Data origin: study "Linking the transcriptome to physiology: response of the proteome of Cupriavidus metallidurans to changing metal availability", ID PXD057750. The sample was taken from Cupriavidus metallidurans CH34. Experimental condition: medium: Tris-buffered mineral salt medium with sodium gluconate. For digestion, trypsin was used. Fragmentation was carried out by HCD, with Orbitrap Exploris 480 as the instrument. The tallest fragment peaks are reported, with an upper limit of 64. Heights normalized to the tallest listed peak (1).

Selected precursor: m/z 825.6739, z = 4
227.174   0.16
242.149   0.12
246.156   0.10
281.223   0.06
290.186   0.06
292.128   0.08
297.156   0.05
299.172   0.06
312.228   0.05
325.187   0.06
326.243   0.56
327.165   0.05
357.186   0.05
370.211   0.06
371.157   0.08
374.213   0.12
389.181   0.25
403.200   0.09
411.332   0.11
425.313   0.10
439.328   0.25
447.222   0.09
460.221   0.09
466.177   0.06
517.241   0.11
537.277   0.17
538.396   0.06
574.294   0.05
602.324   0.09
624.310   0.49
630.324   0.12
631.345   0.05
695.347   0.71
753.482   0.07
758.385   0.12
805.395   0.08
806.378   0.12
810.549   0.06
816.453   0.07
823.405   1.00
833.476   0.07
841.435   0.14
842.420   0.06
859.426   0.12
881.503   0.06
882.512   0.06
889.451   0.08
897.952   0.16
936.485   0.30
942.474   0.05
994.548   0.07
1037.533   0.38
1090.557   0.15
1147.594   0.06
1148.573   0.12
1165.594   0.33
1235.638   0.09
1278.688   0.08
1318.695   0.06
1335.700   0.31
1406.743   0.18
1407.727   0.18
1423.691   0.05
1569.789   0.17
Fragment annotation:
ion	m/z
y2	246.156
y3	374.213
y4	537.277
y5	624.310
y6	695.347
y7	823.405
y8	936.485
y9	1037.533
y10	1165.594
y11	1278.688
y12	1335.700
y13	1406.743
y14	1569.789
y16++	897.952
b3	326.243
b4	439.328
b5	538.396
b7	753.482
y3-NH3	357.186
y7-H2O	805.395
y7-NH3	806.378
y7-H2O++	403.200
y10-H2O	1147.594
y10-NH3	1148.573
y10-H2O++	574.294
y16-NH3++	889.451
a4	411.332
internal LL	227.174
internal LQ	242.149
internal QY	292.128
internal GLQ	299.172
internal TPQ	327.165
internal AGLQ	370.211
internal PQY	389.181
internal PQYA	460.221
internal C[Carbamidomethyl]GFT	466.177
internal PQYAG	517.241
internal PQYAGL	630.324
Top candidate: VLLIVNTASEC[Carbamidomethyl]GFTPQYAGLQTLQASYQAR [99%]
Formula: C146H231N39O46S
Calculated mass: 3298.6656 Da
Matched intensity: 78%
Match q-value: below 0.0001
Protein: Glutathione peroxidase (gpo, Q1LJ69)
Location: 26-55
Residues whose order the peaks leave open: V1-L3, N6-T7, A8-T14, P15-Q16, A29-R30